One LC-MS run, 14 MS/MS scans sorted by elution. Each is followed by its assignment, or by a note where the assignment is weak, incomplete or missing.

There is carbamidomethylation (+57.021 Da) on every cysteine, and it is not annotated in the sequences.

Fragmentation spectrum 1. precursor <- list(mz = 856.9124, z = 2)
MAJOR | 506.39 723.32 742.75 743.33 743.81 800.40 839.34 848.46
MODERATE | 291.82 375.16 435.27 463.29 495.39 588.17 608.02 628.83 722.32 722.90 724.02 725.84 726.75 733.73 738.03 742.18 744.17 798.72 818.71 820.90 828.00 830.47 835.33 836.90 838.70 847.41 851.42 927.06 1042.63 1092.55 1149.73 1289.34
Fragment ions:
y4 506.39
y3 435.27
a8 835.33
y9 1092.55
Sequences that fit:
* TTSETTNQSEKAPYR - 0.60
Precursor neutral mass: 1711.810 Da

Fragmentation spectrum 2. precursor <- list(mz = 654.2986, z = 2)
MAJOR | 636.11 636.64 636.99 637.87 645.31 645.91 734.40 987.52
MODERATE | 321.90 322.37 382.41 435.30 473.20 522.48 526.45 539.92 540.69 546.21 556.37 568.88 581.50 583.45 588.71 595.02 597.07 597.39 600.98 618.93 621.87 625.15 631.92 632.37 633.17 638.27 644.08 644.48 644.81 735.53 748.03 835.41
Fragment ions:
p-H2O^2+ 645.31
y6 734.40
b6-H2O 556.37
y10^2+ 583.45
y7 835.41
y6 isotope 735.53
y11^2+ 618.93
y4 522.48
y3 435.30
b5 473.20
Sequences that fit:
* AADNTTPDSYPR - 0.99
Mods: none
Chemical formula: C54H82N16O22
Precursor neutral mass: 1306.583 Da
Order not shown by the fragments: D3-T5, P7-D8, Y10-R12

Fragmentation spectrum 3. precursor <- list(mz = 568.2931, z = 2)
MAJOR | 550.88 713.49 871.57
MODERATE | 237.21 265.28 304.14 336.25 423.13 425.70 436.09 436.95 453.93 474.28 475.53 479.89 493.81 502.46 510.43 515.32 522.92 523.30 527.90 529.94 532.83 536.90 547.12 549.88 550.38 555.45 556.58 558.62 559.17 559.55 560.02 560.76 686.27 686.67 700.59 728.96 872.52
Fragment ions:
y8 871.57
y6 713.49
p-H2O^2+ 559.55
a2 237.21
b2 265.28
b4 423.13
y8 isotope 872.52
b3 336.25
Sequences that fit:
* TYASPEAIQR - 0.90
Mods: none
Chemical formula: C49H78N14O17
Precursor neutral mass: 1134.572 Da
Order not shown by the fragments: T1-Y2, P5-R10

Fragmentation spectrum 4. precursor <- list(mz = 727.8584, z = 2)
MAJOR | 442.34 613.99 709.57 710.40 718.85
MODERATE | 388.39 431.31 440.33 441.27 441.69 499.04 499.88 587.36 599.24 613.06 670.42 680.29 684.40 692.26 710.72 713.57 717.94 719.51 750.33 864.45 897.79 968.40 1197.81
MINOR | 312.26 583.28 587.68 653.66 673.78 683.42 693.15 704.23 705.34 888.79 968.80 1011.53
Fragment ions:
p-H2O^2+ 718.85
y5 587.36
y7 864.45
y6 750.33
y3 431.31
y10 1197.81
y10^2+ 599.24
y8 1011.53
b6 705.34
Sequences that fit:
* EKDAFNYGVQQR - 0.99
Mods: none
Chemical formula: C63H95N19O21
Precursor neutral mass: 1453.702 Da
Order not shown by the fragments: E1-K2, D3-A4, G8-V9, Q10-R12

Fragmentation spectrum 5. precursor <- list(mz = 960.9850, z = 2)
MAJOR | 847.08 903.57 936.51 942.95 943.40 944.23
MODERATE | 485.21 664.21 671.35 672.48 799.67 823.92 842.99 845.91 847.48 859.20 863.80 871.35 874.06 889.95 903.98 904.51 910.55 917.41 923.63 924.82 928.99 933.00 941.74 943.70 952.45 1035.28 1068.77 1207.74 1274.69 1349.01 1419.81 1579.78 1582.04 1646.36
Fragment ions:
y16^2+ 903.98
y14 1579.78
b4-NH3 485.21
b8 859.20
b15^2+ 823.92
b11 1207.74
y13 or b13 1419.81
Sequences that fit:
* NKVCAGNDNSFVILNQK - 0.90
Mods: only the fixed ones
Chemical formula: C81H133N25O27S
Precursor neutral mass: 1919.955 Da
Order not shown by the fragments: K2-V3, C4-D8, N9-F11, V12-N15, Q16-K17

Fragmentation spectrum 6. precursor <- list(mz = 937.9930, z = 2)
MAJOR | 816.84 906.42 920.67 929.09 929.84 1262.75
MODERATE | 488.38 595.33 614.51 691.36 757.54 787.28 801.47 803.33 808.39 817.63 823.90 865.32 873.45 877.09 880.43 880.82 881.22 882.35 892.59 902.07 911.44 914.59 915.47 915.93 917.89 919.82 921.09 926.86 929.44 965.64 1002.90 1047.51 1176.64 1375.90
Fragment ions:
p-H2O^2+ 929.09
y11 1262.75
y14^2+ 816.84
y4 488.38
y15^2+ 873.45
y9 1047.51
y7 803.33
b5-H2O 595.33
y12 1375.90
Sequences that fit:
* ELKEISKDEISDALER - 0.90
Mods: none
Chemical formula: C79H135N21O31
Precursor neutral mass: 1873.971 Da
Order not shown by the fragments: K3-E4, S6-K7, D8-E9, I10-D12, A13-R16

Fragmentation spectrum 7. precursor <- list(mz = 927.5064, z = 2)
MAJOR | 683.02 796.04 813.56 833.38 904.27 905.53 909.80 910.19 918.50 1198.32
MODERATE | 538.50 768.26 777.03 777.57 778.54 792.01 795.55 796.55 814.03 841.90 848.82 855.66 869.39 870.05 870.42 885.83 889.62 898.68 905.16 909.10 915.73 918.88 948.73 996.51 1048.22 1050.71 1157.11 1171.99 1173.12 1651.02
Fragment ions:
b9 813.56
p-H2O^2+ 918.50
y16^2+ 777.03
b17 1651.02
y8 855.66
y17^2+ 841.90
Sequences that fit:
* TAEGAQAALADPVKVIDGK - 0.90
Mods: none
Chemical formula: C80H136N22O28
Precursor neutral mass: 1852.998 Da
Order not shown by the fragments: T1-A2, G4-L9, A10-D11, P12-D17, G18-K19

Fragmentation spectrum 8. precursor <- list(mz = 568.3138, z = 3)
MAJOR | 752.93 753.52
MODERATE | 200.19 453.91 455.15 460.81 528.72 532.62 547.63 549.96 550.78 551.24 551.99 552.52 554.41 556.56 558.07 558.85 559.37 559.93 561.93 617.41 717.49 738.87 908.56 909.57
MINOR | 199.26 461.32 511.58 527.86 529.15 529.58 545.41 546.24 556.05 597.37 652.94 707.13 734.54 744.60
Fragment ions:
y14^2+ 752.93
b10-H2O^2+ 460.81
y11^2+ 617.41
y9^2+ 532.62
y13^2+ 717.49
y12^2+ 652.94
b2 199.26
Sequences that fit:
* VVAEAGINAIREGFTR - 0.90
Mods: none
Chemical formula: C74H123N23O23
Precursor neutral mass: 1701.920 Da
Order not shown by the fragments: G6-I7, N8-R16

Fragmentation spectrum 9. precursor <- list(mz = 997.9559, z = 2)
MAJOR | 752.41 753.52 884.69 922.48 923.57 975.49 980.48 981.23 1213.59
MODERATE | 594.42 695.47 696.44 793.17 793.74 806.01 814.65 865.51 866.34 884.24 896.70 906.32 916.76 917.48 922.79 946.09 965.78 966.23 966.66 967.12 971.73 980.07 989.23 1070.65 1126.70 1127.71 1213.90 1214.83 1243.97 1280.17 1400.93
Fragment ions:
y10 922.48
y8 752.41
y13 1213.59
y8 isotope 753.52
y18^2+ 814.65
p-H2O^2+ 989.23
y12 1126.70
y7 695.47
y6 594.42
y9 865.51
Sequences that fit:
* FGYGGNGESGFGLGTGGYAAR - 0.90
Mods: none
Chemical formula: C88H123N25O29
Precursor neutral mass: 1993.897 Da
Order not shown by the fragments: F1-Y3, G4-E8, G10-F11, G16-R21

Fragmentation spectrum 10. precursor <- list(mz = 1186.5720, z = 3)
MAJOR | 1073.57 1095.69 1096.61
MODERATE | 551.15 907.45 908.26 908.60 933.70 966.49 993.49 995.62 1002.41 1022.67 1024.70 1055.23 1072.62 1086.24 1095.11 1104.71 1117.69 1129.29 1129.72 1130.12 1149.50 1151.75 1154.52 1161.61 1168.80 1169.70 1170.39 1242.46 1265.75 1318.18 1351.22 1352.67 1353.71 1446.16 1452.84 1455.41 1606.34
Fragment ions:
y11 1095.69
y11 isotope 1096.61
y14 1352.67
y9 907.45
y33^3+ 1086.24
b31-NH3^2+ or b31-H2O^2+ 1446.16
y14 isotope 1353.71
y5 551.15
y9 isotope 908.26
y13 1265.75
Sequences that fit:
* TSGGNGGQSIAFSNKQDLADASVSAVTSGSIVDSSSR - 0.60
Precursor neutral mass: 3556.694 Da

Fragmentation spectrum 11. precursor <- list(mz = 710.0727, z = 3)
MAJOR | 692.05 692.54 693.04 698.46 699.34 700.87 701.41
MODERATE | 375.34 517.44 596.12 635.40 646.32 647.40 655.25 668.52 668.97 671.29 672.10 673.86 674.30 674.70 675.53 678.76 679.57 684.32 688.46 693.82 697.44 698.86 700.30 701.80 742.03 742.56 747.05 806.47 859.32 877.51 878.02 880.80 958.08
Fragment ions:
b14^2+ 692.54
y5 517.44
y6 646.32
b18^2+ 877.51
b15^2+ 742.03
b16^2+ 806.47
b12^2+ 635.40
y9 859.32
y3 375.34
Sequences that fit:
* GLVLLSQSLKETGGVEAASLR - 0.90
Mods: none
Chemical formula: C92H162N26O31
Precursor neutral mass: 2127.196 Da
Order not shown by the fragments: G1-T12, S19-R21

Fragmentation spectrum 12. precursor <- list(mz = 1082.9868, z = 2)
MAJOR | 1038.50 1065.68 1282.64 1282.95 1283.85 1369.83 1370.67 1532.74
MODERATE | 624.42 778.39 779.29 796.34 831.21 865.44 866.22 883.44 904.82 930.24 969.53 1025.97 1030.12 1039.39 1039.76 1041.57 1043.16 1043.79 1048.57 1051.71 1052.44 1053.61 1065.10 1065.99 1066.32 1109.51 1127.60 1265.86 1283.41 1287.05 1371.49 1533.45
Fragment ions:
y12 1369.83
y11 1282.64
y12 isotope 1370.67
y9 1038.50
y13 1532.74
b6 796.34
b7 883.44
y5 624.42
y14^2+ 831.21
y9 isotope 1039.39
b6-NH3 779.29
b6-H2O 778.39
b7-H2O 865.44
b9-H2O 1109.51
b9 1127.60
Sequences that fit:
* ELDFQYSPFSAQQSM(ox)QSR - 0.90
Mods: oxidation on M15
Chemical formula: C93H137N25O33S
Precursor neutral mass: 2163.959 Da
Order not shown by the fragments: E1-F4, P8-F9, S10-Q13, S14-R18

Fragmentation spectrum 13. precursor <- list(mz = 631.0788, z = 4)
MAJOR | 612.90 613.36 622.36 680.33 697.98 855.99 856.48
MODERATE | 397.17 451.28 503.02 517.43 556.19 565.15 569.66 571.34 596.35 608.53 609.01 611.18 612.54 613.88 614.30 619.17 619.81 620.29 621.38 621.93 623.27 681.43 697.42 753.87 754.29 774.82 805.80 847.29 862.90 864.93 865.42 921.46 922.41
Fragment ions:
y6 680.33
y12^2+ 697.42
b11^2+ 621.38
y13^2+ 753.87
b10^2+ 565.15
b15^2+ 864.93
b16^2+ 921.46
y6 isotope 681.43
y7^2+ 397.17
y3 451.28
Sequences that fit:
* EAMDKLVEVLLEKETIGGDEFR - 0.90
Mods: none
Chemical formula: C110H181N27O38S
Precursor neutral mass: 2520.286 Da
Order not shown by the fragments: E1-V9, E12-T15, G17-D19, E20-R22

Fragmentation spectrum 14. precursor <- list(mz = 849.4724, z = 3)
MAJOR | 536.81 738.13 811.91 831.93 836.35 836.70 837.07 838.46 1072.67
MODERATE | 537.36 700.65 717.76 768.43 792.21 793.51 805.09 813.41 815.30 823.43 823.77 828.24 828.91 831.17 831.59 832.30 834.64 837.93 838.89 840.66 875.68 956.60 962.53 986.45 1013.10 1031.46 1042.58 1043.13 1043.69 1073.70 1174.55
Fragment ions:
y10 1072.67
y16^2+ 836.35
b14^2+ 738.13
y20^2+ 1042.58
y10 isotope 1073.70
Sequences that fit:
* ISYVDAILGTTLKVPTVDGEVDLK - 0.60
Precursor neutral mass: 2545.395 Da

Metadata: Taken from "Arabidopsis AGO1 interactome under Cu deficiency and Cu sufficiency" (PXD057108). The biological source of the sample is Arabidopsis thaliana. Sample details: strain: Col-0; material: seedlings; time: 12 days growth; extract: Strep-Tactin affinity purification of TST-AGO1 complexes. Protein digestion was performed with trypsin. Peptides were fragmented with CID and the spectra were recorded on Orbitrap Fusion. Expect fragment mass errors of up to 0.5 m/z.